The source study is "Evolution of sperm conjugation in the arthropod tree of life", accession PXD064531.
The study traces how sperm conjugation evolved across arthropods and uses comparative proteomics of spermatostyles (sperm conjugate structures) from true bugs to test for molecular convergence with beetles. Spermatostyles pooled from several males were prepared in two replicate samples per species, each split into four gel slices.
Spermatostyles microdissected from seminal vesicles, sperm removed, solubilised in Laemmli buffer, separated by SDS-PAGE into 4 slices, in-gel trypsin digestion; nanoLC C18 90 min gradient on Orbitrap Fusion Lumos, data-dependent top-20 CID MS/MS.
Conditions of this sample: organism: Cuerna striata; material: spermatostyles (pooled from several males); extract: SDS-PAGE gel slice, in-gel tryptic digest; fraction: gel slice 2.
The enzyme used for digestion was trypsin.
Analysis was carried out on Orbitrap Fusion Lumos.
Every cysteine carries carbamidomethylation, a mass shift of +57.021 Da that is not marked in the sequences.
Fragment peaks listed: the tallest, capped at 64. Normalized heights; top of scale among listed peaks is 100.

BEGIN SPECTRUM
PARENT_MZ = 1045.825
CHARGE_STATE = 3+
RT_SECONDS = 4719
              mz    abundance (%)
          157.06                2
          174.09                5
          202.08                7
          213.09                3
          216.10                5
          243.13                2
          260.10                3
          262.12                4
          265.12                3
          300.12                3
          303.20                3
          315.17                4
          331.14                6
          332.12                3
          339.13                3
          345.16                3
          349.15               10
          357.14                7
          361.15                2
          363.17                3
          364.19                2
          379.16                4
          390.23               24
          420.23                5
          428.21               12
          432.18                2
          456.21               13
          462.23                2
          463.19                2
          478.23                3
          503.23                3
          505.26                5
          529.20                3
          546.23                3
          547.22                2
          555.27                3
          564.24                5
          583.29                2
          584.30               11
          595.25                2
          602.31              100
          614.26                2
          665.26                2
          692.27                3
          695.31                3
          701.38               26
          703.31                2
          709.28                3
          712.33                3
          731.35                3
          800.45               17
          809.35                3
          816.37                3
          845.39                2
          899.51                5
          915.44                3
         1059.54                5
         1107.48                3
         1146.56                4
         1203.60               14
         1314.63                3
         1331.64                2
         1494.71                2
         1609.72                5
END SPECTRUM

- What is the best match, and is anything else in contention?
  {"NSFNTYVIESEKNDYQGSCVVVPDSGVK": "99%"}

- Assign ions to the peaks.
  303.20 y3
390.23 y4
505.26 y5
602.31 y6
701.38 y7
800.45 y8
899.51 y9
1059.54 y10
1203.60 y12
1331.64 y13
1494.71 y14
202.08 b2
349.15 b3
463.19 b4
564.24 b5
584.30 y6-18
1314.63 y13-17
331.14 b3-18
332.12 b3-17
546.23 b5-18
547.22 b5-17
709.28 b6-18
809.35 b7-17
174.09 a2
213.09 int(PD)
216.10 int(NT)
243.13 int(IE)
260.10 int(CV)
262.12 int(FN)
265.12 int(TY)
300.12 int(PDS)
345.16 int(FNT-18)
357.14 int(PDSG)
361.15 int(NTY-18)
363.17 int(FNT)
364.19 int(TYV)
379.16 int(NTY)
456.21 int(PDSGV)
478.23 int(NTYV)

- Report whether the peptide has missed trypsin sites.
  Missed cleavages: 1; C-terminal to K12.

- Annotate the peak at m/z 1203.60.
  m/z 1203.60 is due to y12, that is, the last 12 residues (GSCVVVPDSGVK), charge 1+.

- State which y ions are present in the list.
  y3, y4, y5, y6, y7, y8, y9, y10, y12, y13 and y14.

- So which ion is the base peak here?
  At m/z 602.31: y6, corresponding to the last 6 residues (PDSGVK), charge 1+.